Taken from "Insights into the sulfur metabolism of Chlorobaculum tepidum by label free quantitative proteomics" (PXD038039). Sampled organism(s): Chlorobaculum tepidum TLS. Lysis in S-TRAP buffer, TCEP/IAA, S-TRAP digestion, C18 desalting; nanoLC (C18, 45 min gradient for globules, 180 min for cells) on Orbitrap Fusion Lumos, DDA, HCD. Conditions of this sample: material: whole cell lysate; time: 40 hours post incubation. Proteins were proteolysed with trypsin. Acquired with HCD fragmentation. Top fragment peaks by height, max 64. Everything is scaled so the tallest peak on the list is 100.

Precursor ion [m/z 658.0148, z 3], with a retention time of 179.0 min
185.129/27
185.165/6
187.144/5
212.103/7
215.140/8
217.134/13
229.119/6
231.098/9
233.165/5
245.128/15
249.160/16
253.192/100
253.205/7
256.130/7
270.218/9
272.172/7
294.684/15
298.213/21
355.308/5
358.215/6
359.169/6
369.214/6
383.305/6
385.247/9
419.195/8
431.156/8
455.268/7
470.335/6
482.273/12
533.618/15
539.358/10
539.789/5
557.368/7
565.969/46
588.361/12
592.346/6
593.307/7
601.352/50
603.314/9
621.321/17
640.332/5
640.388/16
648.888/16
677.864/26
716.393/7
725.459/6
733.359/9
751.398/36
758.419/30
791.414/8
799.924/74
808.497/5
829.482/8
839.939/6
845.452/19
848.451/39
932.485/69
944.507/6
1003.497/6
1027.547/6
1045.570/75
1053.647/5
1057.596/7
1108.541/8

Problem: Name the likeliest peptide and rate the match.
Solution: LYPPFLYDFIDSGLRR
Confidence: 0.99

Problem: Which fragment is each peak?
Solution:
249.160  a2
294.684  y5²⁺
358.215  internal PFL
455.268  internal PPFL
482.273  y8²⁺
533.618  y13³⁺
539.789  y9²⁺
565.969  y14³⁺
588.361  y5
621.321  y10²⁺
677.864  y11²⁺
733.359  internal PPFLYD
751.398  y12²⁺
791.414  y13-NH3²⁺
799.924  y13²⁺
839.939  y14-NH3²⁺
848.451  y14²⁺